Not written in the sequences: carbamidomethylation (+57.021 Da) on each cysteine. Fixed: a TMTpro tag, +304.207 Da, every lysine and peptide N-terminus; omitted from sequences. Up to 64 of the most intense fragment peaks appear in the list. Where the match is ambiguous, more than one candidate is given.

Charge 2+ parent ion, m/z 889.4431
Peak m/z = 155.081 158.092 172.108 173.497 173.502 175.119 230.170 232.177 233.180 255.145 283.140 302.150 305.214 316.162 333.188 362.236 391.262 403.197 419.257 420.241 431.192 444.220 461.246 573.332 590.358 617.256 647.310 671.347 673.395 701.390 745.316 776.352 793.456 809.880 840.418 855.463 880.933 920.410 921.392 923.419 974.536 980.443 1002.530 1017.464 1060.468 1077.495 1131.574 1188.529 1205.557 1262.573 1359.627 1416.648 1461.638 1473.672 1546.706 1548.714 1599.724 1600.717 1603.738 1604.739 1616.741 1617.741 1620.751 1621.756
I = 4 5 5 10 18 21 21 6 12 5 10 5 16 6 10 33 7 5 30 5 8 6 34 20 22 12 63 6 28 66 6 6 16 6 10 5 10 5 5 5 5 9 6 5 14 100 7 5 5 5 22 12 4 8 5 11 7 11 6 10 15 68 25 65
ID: GGPGQPGFEGEQGTR (confidence 99%)
Modifications: only the fixed ones | Precursor error: +0.0 ppm | Share of listed intensity explained: 60% | Backbone bonds with an ion: 12 of 14 | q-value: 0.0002 | Neutral mass: 1776.872 Da | Order not fixed by the main ion series: G10-E11, G13-T14
Explained peaks: int. GP (155.081) | y1-NH3 (158.092) | y1 (175.119) | int. PGQ (283.140) | int. PGF (302.150) | tag ion (305.214) | y3-NH3 (316.162) | y3 (333.188) | b1 (362.236) | a2 (391.262) | b2 (419.257) | int. PGFE (431.192) | y4-NH3 (444.220) | y4 (461.246) | b4 (573.332) | int. PGFEGE (617.256) | y6 (647.310) | a5 (673.395) | b5 (701.390) | y7 (776.352) | b7 (855.463) | precursor-NH3²⁺ (880.933) | y8 (923.419) | a8 (974.536) | y9 (980.443) | b8 (1002.530) | y10-NH3 (1060.468) | y10 (1077.495) | b9 (1131.574) | y11-NH3 (1188.529) | y11 (1205.557) | y12 (1262.573) | y13 (1359.627) | y14 (1416.648)

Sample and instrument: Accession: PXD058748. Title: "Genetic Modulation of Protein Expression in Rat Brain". Sampled organism(s): Rattus norvegicus. Sample details: material: whole brain. Protease for the digest: trypsin. The instrument was Orbitrap Fusion, and the fragmentation method was HCD.